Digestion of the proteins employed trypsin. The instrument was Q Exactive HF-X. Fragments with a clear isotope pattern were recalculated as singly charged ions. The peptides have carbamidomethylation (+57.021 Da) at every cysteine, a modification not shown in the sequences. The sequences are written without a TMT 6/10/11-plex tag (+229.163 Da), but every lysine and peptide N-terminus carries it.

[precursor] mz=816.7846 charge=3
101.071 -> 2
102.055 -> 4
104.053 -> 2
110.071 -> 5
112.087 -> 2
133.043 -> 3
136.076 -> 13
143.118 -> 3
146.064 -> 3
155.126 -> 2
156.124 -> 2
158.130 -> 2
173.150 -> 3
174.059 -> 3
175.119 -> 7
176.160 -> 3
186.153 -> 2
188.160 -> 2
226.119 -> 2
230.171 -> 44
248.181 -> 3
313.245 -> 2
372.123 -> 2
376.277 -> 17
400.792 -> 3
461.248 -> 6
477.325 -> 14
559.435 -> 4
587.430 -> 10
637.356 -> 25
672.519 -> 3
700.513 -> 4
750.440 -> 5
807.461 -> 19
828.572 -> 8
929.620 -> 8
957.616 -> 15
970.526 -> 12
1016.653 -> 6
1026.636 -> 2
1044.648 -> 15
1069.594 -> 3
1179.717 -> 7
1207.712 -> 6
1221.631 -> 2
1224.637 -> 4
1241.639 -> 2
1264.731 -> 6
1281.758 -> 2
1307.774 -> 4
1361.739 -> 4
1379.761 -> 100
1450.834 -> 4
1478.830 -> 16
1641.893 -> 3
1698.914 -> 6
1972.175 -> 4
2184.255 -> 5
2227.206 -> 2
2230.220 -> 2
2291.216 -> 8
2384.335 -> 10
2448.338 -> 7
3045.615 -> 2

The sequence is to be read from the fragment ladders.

The precursor's neutral mass is 2447.332 Da, given m/z 816.7846 and charge 3+.

From the C-terminus, the y series, with water plus one proton (19.018) as its origin:
y1 376.277: +357.259 = K(+229.16)
y2 477.325: +101.048 = T
y3 637.356: +160.031 = C(+57.02)
y4 750.440: +113.084 = L/I
y5 807.461: +57.021 = G
y6 970.526: +163.065 = Y
y7 1069.594: +99.068 = V
y9 1241.639: +172.045 = a gap, perhaps D + G
What remains between the final y ion and the whole peptide (MH+)? 1206.70 = an unassigned stretch

b ladder as read from the N-terminus, with a proton (1.007) as the base:
b1 587.430: +586.423 = K(+229.16) with the terminal +229.16
b2 700.513: +113.083 = L/I
b3 828.572: +128.059 = Q
b4 957.616: +129.044 = E
b5 1044.648: +87.032 = S
b6 1207.712: +163.064 = Y
b7 1264.731: +57.019 = G
b8 1379.761: +115.030 = D
b9 1478.830: +99.069 = V
b10 1641.893: +163.063 = Y
b11 1698.914: +57.021 = G

The spectrum matches KIQESYGDVYGICTK, whose calculated mass is 2447.334 Da. The ladders do not distinguish L from I.

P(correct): 99%
Interpreted peaks: 101.071 (immonium Q), 102.055 (immonium E), 133.043 (immonium C(cam)), 136.076 (immonium Y), 230.171 (tag ion), 376.277 (y1), 477.325 (y2), 559.435 (a1), 587.430 (b1), 637.356 (y3), 672.519 (a2), 700.513 (b2), 750.440 (y4), 807.461 (y5), 828.572 (b3), 929.620 (a4), 957.616 (b4), 970.526 (y6), 1016.653 (a5), 1026.636 (b5-H2O), 1044.648 (b5), 1069.594 (y7), 1179.717 (a6), 1207.712 (b6), 1241.639 (y9), 1264.731 (b7), 1361.739 (b8-H2O), 1379.761 (b8), 1450.834 (a9), 1478.830 (b9), 1641.893 (b10), 1698.914 (b11), 2448.338 (precursor)